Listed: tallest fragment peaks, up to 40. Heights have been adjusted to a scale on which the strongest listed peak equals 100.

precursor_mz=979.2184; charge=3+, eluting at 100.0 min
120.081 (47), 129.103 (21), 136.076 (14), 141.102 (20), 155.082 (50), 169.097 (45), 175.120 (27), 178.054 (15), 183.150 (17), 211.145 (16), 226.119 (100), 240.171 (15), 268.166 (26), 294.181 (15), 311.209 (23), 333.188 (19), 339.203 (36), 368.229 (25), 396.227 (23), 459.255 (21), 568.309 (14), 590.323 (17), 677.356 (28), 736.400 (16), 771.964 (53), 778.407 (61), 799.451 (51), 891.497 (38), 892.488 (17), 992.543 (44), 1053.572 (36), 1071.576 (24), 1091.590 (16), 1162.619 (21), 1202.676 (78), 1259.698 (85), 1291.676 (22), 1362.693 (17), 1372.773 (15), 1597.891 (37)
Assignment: IGFPQATGLSVPAVPGALGPLTITSSAVTGR [highly likely]
Modifications: none
Molecular formula: C132H219N35O40
From protein: Polypyrimidine tract-binding protein 3 (PTBP3, O95758)
Position in protein: 315-345
Organism: Homo sapiens
Stretches of unproven order: I1-V11, P12-V14, P15-A17, P20-L21, S26-V28, T29-G30
Peak labels:
226.12  internal PQ
1259.70  y13
1202.68  y12
778.41  y8
799.45  y17^2
155.08  internal PG
120.08  immonium F
169.10  internal PA
992.54  y10
891.50  y9
1597.89  y17
1053.57  b11-H2O
339.20  internal PGAL
677.36  y7
175.12  y1
268.17  internal VPA
1071.58  b11
396.23  internal PGALG
141.10  internal PA-CO
333.19  y3
183.15  internal PL-CO
590.32  y6
211.15  internal PL
1372.77  y14
568.31  internal PQATGL

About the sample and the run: The sample was taken from Homo sapiens. The sample: material: colon tissue; method: LC-MS/MS, Q Exactive HF. The spectra were recorded with HCD fragmentation.